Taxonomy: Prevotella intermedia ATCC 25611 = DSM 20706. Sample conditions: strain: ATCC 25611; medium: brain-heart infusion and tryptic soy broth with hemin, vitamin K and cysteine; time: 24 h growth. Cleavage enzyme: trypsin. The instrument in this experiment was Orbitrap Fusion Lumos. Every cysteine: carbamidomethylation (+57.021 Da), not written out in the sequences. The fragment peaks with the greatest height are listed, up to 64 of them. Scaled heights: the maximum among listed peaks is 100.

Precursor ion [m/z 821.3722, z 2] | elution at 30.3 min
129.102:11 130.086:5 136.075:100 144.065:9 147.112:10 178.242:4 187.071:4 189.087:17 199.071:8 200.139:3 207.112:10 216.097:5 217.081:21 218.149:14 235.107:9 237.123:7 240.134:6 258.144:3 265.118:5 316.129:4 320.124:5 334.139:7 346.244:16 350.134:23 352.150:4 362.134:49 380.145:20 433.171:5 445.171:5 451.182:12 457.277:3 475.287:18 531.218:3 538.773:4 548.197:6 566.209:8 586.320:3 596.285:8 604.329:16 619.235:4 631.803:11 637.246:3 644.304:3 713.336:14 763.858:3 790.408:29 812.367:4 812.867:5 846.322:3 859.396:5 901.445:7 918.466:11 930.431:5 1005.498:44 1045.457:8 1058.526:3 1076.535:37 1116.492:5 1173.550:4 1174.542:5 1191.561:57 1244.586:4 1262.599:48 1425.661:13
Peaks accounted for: y(1)-H2O = 129.102, y(1)-NH3 = 130.086, imm. Y = 136.075, y(1) = 147.112, int(AD) = 187.071, a(2) = 189.087, b(2)-H2O = 199.071, y(2)-H2O = 200.139, int(YA-CO) = 207.112, int(SQ) = 216.097, b(2) = 217.081, y(2) = 218.149, int(YA) = 235.107, int(TY-CO) = 237.123, int(EK-H2O) = 240.134, int(EK) = 258.144, int(TY) = 265.118, int(WE) = 316.129, y(3) = 346.244, int(YAD) = 350.134, a(3) = 352.150, b(3)-H2O = 362.134, b(3) = 380.145, b(4)-H2O = 433.171, int(WEE) = 445.171, b(4) = 451.182, y(4)-H2O = 457.277, y(4) = 475.287, int(SQWE) = 531.218, y(9)++ = 538.773, b(5)-H2O = 548.197, b(5) = 566.209, y(5)-H2O = 586.320, y(10)++ = 596.285, y(5) = 604.329, b(6)-H2O = 619.235, y(11)++ = 631.803, b(6) = 637.246, y(12)++ = 713.336, y(13)++ = 763.858, y(6) = 790.408, parent-H2O++ = 812.367, parent-H2O++ 13C = 812.867, y(7)-NH3 = 901.445, y(7) = 918.466, y(8) = 1005.498, y(9)-H2O = 1058.526, y(9) = 1076.535, y(10)-H2O = 1173.550, y(10)-NH3 = 1174.542, y(10) = 1191.561, y(11)-H2O = 1244.586, y(11) = 1262.599, y(12) = 1425.661
First choice: DTYADASQWEEKAK
Reliability: almost certain
Elemental formula: C71H104N18O27 | Precursor mass error: -1.2 ppm | Bonds covered: 13 of 13 | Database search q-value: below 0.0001 | From protein: Phosphoenolpyruvate carboxykinase (ATP) (pckA, A0A2D3L7E1) | Location: 495-508 | Order not shown by the fragments: none